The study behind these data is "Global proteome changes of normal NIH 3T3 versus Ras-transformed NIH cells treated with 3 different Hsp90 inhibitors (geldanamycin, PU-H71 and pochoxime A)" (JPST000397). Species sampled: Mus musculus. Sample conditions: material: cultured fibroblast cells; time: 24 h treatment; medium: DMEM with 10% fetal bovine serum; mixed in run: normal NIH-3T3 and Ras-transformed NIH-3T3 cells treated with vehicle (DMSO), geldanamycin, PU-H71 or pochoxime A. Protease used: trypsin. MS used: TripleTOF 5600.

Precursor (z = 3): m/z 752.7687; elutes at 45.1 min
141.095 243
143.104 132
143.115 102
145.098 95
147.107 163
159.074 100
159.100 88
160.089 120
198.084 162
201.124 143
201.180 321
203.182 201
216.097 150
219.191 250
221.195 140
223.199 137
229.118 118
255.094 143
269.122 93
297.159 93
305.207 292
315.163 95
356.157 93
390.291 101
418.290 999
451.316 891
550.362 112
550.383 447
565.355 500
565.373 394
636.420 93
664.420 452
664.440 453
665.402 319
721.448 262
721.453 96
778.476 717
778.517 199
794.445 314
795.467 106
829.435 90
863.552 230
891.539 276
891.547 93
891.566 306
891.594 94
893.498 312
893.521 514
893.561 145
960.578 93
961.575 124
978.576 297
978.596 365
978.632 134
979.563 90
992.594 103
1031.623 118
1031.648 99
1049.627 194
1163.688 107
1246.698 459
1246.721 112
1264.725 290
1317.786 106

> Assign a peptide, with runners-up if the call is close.
  (+304.21)-IFVGGLSANTVVEDVK(+304.21) - firm

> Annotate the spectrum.
m/z 159.074: internal SA
m/z 201.124: internal LS
m/z 216.097: internal NT
m/z 229.118: internal VE
m/z 315.163: internal NTV
m/z 418.290: b1
m/z 451.316: y1
m/z 550.383: y2
m/z 565.373: b2
m/z 664.440: b3
m/z 665.402: y3
m/z 721.453: b4
m/z 778.476: b5
m/z 794.445: y4
m/z 891.566: b6
m/z 893.521: y5
m/z 960.578: b7-H2O
m/z 978.596: b7
m/z 992.594: y6
m/z 1031.623: b8-H2O
m/z 1049.627: b8
m/z 1163.688: b9
m/z 1246.698: b10-H2O
m/z 1264.725: b10

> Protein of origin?
RNA-binding protein Musashi homolog 2 (Msi2, Q920Q6), residues 112 to 127 (other genes whose proteins hold it: 1).

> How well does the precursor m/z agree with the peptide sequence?
The theoretical value, m/z 752.7735, yields a relative error of -6.4 ppm.

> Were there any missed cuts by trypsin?
Zero.

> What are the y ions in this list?
y1, y2, y3, y4, y5 and y6.